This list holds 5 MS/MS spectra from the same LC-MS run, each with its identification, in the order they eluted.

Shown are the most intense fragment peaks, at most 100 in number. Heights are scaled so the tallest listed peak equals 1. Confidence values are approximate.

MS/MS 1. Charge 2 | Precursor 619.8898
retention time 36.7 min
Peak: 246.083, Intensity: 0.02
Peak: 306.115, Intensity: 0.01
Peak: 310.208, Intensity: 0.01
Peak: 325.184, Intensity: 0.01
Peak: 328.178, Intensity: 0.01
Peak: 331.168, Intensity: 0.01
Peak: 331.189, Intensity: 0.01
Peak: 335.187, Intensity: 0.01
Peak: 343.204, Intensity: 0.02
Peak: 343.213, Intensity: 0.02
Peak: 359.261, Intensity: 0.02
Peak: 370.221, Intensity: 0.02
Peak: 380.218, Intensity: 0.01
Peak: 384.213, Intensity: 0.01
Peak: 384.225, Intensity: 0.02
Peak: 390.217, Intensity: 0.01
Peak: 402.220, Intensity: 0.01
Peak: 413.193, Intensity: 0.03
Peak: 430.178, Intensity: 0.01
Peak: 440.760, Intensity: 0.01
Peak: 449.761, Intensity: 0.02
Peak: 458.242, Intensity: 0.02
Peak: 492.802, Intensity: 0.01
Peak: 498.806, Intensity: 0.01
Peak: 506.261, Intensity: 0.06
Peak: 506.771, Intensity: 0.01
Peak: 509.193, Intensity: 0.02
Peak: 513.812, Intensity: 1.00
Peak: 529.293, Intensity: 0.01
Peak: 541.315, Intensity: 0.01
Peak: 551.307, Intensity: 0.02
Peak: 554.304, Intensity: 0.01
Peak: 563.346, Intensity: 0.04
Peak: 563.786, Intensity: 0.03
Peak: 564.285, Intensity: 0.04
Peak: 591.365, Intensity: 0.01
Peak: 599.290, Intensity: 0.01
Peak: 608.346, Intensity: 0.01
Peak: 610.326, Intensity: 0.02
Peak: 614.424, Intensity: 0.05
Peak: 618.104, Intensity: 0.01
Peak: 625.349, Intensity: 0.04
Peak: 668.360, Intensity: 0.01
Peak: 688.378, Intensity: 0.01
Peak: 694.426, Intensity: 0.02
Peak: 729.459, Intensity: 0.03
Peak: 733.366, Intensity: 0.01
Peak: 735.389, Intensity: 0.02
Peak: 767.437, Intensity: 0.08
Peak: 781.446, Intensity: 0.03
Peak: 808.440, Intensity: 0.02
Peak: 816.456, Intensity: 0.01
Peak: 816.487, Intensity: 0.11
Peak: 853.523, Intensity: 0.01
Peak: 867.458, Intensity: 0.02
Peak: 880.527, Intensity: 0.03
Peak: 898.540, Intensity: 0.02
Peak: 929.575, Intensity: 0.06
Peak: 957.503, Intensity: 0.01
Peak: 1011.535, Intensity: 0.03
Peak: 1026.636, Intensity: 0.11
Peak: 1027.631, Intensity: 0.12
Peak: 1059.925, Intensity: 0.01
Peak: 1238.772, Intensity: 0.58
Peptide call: LVPLSDRVVLK
Reliability: 0.99
Intensity explained: 73% | Order not fixed by the main ion series: V9-K11
Annotated peaks:
m/z 310.208: b3
m/z 359.261: y3
m/z 440.760: b8^2
m/z 513.812: y9^2
m/z 563.346: y10^2
m/z 614.424: y5
m/z 625.349: b6
m/z 729.459: y6
m/z 781.446: b7
m/z 816.487: y7
m/z 880.527: b8
m/z 929.575: y8
m/z 1026.636: y9
m/z 1027.631: y9 13C
m/z 1238.772: precursor

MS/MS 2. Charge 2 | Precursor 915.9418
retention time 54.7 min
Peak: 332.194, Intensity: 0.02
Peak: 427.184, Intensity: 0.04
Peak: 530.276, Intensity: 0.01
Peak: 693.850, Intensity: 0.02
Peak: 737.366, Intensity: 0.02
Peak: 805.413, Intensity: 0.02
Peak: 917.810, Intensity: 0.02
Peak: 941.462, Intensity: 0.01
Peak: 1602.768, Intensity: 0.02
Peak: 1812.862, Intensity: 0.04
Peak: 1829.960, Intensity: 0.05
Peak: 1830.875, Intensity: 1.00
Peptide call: DLESINAFHELTEQGK
Reliability: 0.90
Intensity explained: 90% | Order not fixed by the main ion series: D1-L2, I5-F8, H9-E13, Q14-K16
Annotated peaks:
m/z 332.194: y3
m/z 427.184: b4-18
m/z 693.850: y12^2
m/z 737.366: y13^2
m/z 941.462: y8
m/z 1602.768: y14
m/z 1830.875: precursor

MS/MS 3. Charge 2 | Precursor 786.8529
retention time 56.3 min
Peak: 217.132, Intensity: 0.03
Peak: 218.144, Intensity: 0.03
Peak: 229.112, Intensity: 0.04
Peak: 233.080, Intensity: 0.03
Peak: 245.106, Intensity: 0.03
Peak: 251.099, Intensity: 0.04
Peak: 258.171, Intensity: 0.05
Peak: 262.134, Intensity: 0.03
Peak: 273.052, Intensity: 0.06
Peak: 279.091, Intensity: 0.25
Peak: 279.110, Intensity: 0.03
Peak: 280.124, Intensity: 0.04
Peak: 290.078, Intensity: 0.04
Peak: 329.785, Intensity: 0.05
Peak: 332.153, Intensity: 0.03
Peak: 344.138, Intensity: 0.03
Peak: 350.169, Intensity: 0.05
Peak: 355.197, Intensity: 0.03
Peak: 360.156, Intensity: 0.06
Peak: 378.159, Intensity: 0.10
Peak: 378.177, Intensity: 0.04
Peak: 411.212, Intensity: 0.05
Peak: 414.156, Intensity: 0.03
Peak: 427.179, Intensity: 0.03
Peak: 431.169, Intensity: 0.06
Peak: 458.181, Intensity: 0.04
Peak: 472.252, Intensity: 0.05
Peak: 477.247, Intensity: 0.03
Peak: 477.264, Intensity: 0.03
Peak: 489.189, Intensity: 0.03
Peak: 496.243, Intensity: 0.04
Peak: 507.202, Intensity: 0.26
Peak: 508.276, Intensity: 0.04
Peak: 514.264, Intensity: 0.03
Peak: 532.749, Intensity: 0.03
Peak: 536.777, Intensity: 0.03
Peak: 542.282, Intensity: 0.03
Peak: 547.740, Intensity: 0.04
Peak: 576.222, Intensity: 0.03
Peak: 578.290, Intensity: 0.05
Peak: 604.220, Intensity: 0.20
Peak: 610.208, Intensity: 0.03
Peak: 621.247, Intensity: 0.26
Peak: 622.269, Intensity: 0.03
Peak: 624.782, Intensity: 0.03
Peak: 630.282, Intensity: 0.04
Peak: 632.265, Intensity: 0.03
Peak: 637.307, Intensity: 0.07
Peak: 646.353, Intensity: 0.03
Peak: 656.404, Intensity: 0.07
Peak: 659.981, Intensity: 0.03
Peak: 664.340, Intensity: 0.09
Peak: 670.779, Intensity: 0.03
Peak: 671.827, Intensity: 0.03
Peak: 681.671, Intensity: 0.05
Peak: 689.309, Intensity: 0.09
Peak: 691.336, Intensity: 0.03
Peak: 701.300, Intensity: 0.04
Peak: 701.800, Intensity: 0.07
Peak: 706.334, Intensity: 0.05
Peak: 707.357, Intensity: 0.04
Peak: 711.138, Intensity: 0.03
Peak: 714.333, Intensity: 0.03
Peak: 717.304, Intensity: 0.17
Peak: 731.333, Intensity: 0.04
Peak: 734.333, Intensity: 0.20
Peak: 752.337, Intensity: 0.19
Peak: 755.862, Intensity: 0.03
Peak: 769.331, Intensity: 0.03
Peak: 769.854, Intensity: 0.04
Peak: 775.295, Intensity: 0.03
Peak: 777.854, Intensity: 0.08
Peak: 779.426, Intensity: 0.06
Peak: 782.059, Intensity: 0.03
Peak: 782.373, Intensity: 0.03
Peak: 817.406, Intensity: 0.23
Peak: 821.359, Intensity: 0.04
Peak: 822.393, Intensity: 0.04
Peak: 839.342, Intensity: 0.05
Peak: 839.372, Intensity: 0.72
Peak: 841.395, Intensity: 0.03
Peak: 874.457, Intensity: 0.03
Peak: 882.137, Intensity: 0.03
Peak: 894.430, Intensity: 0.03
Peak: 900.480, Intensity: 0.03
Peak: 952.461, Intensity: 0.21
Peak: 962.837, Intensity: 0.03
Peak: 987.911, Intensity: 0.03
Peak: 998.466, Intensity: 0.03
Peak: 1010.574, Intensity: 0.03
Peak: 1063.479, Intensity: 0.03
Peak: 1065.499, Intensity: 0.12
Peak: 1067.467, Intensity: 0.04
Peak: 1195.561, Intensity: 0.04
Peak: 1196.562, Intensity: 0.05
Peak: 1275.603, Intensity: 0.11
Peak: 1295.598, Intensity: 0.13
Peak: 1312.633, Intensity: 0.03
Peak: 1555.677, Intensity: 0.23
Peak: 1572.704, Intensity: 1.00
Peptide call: YDVENISDEVFDK
Reliability: 0.99
Intensity explained: 54% | Order not fixed by the main ion series: Y1-D2, V10-F11, D12-K13
Annotated peaks:
m/z 251.099: a2
m/z 262.134: y2
m/z 279.091: b2
m/z 350.169: a3
m/z 360.156: b3-18
m/z 378.159: b3
m/z 458.181: int DVEN
m/z 489.189: b4-18
m/z 507.202: b4
m/z 508.276: y4
m/z 604.220: b5-17
m/z 621.247: b5
m/z 637.307: y5
m/z 706.334: a6
m/z 717.304: b6-17
m/z 734.333: b6
m/z 752.337: y6
m/z 777.854: precursor-18^2
m/z 821.359: b7
m/z 839.372: y7
m/z 952.461: y8
m/z 1195.561: y10
m/z 1196.562: y10 13C
m/z 1572.704: precursor

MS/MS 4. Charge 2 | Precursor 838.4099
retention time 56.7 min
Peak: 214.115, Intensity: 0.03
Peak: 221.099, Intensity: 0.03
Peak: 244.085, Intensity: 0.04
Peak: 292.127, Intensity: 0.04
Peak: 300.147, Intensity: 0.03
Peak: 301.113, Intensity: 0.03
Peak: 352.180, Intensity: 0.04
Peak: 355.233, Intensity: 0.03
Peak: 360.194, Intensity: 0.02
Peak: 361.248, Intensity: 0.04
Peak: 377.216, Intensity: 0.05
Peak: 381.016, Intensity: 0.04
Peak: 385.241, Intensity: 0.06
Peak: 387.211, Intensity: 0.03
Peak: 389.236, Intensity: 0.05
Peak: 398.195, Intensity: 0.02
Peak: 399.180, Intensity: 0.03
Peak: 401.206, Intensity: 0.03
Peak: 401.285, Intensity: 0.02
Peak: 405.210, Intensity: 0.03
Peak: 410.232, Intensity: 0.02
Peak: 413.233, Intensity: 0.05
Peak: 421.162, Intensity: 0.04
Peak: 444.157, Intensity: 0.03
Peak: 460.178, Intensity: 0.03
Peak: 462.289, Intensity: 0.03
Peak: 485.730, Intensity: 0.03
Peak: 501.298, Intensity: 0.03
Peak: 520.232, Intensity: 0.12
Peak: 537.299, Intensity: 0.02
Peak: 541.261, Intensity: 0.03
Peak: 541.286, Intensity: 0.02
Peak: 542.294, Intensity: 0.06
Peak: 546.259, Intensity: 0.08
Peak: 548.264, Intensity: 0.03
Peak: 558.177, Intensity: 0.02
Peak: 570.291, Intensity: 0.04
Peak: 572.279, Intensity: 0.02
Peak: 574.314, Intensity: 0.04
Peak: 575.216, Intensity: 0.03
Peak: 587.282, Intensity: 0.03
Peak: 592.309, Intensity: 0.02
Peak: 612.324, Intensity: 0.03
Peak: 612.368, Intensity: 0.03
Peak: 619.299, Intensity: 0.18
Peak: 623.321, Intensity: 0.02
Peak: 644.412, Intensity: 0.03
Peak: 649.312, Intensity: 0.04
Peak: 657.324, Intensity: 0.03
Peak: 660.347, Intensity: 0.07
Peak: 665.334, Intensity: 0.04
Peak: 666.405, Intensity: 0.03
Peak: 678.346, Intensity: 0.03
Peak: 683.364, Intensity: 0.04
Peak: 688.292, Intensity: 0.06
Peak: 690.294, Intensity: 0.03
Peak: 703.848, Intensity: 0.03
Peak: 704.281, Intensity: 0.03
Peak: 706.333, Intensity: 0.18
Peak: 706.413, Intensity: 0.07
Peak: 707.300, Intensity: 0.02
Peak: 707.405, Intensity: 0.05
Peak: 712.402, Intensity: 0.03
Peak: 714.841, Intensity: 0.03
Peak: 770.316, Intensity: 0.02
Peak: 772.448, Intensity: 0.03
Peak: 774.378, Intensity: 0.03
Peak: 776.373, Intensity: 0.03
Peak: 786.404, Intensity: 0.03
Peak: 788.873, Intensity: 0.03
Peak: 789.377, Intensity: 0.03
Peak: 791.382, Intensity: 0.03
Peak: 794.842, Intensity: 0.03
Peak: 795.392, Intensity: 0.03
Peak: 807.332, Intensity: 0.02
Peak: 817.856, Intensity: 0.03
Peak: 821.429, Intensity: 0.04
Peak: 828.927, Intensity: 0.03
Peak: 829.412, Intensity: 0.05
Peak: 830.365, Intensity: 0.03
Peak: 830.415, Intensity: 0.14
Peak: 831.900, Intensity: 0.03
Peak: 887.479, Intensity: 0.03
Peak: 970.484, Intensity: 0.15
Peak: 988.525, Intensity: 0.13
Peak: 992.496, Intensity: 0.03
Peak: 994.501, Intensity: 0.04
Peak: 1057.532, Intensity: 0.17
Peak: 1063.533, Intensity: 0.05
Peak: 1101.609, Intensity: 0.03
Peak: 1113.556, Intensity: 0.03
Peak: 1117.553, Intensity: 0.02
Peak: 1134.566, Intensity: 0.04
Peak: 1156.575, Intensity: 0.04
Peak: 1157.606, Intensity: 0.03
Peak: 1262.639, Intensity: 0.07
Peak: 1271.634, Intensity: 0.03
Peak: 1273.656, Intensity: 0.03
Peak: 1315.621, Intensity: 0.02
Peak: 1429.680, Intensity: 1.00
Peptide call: AGYLDVSPVDLGENAR
Reliability: 0.99
Intensity explained: 23% | Order not fixed by the main ion series: A1-Y3, P8-V9, D10-L11, G12-E13, N14-R16
Annotated peaks:
m/z 292.127: b3
m/z 301.113: int GEN
m/z 360.194: y3
m/z 377.216: a4
m/z 405.210: b4
m/z 520.232: b5
m/z 546.259: y5
m/z 570.291: y11-17^2
m/z 619.299: b6
m/z 706.333: b7
m/z 774.378: y7
m/z 829.412: precursor-18^2
m/z 970.484: y9
m/z 1057.532: y10
m/z 1156.575: y11
m/z 1271.634: y12

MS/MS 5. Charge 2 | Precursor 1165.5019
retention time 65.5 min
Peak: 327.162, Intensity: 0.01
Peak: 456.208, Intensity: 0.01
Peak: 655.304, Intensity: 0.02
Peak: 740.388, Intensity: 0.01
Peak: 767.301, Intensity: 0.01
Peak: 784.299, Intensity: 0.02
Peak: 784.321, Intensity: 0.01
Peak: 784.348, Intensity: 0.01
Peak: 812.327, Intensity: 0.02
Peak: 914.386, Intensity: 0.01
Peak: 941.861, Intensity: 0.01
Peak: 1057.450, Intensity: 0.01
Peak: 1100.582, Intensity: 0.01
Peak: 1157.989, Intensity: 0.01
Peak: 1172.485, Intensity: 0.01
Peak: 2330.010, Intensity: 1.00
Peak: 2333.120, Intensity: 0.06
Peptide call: TPQEAQEEMQTAMDEYLSTK
Reliability: 0.90
Intensity explained: 86% | Order not fixed by the main ion series: T1-Q3, A5-Q6, E8-Q10, T11-D14, E15-K20
Annotated peaks:
m/z 327.162: b3
m/z 456.208: b4
m/z 655.304: b6
m/z 740.388: y6
m/z 784.348: b7
m/z 1057.450: y18-18^2
m/z 1172.485: b10
m/z 2330.010: precursor

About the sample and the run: Digestion of the proteins employed trypsin.